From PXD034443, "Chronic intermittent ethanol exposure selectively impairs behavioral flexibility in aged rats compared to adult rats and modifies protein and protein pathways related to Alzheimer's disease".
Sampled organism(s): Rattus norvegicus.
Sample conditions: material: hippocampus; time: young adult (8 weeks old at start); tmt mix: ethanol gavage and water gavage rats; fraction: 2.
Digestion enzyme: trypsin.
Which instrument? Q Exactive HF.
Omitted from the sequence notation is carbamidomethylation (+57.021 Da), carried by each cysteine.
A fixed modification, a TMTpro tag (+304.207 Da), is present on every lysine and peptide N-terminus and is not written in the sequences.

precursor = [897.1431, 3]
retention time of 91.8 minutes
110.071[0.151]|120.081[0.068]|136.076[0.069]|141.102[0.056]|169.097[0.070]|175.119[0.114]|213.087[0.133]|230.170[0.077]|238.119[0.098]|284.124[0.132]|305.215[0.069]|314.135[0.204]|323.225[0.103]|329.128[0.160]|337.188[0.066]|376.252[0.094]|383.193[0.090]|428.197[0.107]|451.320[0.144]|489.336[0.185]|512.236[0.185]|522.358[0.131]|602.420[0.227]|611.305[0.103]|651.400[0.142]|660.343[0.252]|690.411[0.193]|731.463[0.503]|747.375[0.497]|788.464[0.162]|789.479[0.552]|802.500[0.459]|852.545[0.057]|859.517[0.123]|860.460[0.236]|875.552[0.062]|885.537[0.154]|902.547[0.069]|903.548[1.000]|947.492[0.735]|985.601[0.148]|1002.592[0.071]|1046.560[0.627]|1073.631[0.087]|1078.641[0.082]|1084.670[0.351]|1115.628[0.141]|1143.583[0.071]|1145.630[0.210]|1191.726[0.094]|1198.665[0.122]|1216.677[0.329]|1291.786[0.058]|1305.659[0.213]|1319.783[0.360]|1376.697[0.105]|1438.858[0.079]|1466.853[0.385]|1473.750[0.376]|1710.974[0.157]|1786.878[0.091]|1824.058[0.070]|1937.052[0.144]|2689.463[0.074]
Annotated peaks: 903.55 b6, 947.49 y9, 1046.56 y10, 731.46 b4, 747.38 y7, 802.50 b5, 1473.75 y14, 1216.68 b9, 660.34 y6, 860.46 y8, 602.42 b3, 1305.66 y12, 1145.63 y11, 314.14 TPD internal, 489.34 b2, 329.13 PAC internal, 885.54 b6-H2O, 1115.63 b8, 213.09 PD internal, 1198.67 b9-H2O, 175.12 y1, 428.20 PACV internal, 1376.70 y13, 376.25 b1, 1786.88 y17, 169.10 PA internal, 305.22 intact tag, 875.55 a6, 141.10 PA-CO internal
What it could be: {"ALLEATPDTPACVVSLSGNQSVR": "99%"}
Theoretical neutral mass: 2688.4077 Da
Cleavages seen: 17 of 22
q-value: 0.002
Source protein: ATP-dependent 6-phosphofructokinase, liver type (Pfkl, P30835)
Position in protein: 323-345
Observed mass: 2688.407 Da
Specificity: one end was not made by the enzyme
Residues the ladder does not order: P7-D8, G18-V22